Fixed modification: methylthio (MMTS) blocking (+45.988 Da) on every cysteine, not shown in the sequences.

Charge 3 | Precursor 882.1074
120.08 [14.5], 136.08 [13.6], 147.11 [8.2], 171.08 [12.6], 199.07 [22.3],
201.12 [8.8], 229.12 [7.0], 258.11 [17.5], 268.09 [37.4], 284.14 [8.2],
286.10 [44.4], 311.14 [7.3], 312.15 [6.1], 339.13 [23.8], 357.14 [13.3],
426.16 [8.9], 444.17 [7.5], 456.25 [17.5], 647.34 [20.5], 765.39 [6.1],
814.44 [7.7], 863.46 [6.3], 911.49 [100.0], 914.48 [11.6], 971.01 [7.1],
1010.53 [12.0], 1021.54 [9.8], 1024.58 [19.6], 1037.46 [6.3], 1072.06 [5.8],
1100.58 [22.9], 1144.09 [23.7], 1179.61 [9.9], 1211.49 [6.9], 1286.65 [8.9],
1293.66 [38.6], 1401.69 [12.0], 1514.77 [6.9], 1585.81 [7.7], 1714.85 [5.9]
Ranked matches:
1. DLTYQVDMASQVPWFEQLAQFK 0.90
Elemental formula: C122H178N28O36S
Calculated mass: 2643.2679 Da
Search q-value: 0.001
Measured neutral mass: 2643.300 Da
Stretches of unproven order: D1-L2, T3-A9, S10-V12, P13-W14, E16-F21
Peak identities:
y10	1293.66
y10^2	647.34
imm. F	120.08
imm. Y	136.08
y8	1010.53
a2	201.12
y1	147.11
b2	229.12
b9	1037.46
y7	863.46
b3-18	312.15

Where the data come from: Organism(s): Rattus norvegicus. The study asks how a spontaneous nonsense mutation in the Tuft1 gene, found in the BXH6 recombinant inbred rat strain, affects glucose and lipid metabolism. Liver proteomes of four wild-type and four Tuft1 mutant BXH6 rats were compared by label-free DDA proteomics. Sample conditions: strain: BXH6 recombinant inbred; material: liver; genotype: Tuft1 nonsense mutant. The enzyme used for digestion was trypsin. The measurements used Orbitrap Exploris 480 as the mass spectrometer and HCD for fragmentation.